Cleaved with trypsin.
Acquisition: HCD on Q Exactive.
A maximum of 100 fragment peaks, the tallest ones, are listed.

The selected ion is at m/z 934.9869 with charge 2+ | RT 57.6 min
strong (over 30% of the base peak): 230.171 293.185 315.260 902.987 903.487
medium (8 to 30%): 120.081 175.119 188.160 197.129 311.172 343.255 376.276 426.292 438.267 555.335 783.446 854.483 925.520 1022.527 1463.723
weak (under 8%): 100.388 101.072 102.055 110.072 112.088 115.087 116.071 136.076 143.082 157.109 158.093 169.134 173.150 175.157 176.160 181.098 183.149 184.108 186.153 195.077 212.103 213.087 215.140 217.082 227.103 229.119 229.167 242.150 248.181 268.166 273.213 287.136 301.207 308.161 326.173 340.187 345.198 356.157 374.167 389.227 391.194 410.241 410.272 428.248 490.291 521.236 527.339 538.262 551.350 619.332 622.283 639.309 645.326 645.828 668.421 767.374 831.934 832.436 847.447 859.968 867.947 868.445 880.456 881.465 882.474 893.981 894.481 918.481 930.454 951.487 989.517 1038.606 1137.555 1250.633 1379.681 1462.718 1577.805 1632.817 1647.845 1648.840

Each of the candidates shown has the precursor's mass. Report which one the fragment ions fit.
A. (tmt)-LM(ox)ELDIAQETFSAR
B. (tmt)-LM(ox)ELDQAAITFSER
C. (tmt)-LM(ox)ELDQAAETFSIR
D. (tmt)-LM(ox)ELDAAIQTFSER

The answer is D. Counting the matched b and y ions gives 9 for A, 13 for B, 10 for C and 17 for D.

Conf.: 0.99
Assignments:
175.119: y1
391.194: y3
538.262: y4
639.309: y5
767.374: y6
880.456: y7
951.487: y8
1022.527: y9
1137.555: y10
1250.633: y11
1379.681: y12
343.255: b1
490.291: b2
619.332: b3
847.447: b5
918.481: b6
989.517: b7
157.109: y1-18
158.093: y1-17
287.136: y2-17
374.167: y3-17
521.236: y4-17
622.283: y5-17
1462.718: y13-64
426.292: b2-64
555.335: b3-64
668.421: b4-64
783.446: b5-64
854.483: b6-64
925.520: b7-64
1038.606: b8-64
315.260: a1
902.987: precursor-64^2
101.072: immonium Q
102.055: immonium E
112.088: immonium R-17
120.081: immonium F
230.171: cleaved tag
903.487: precursor-64^2 13C
1463.723: y13-64 13C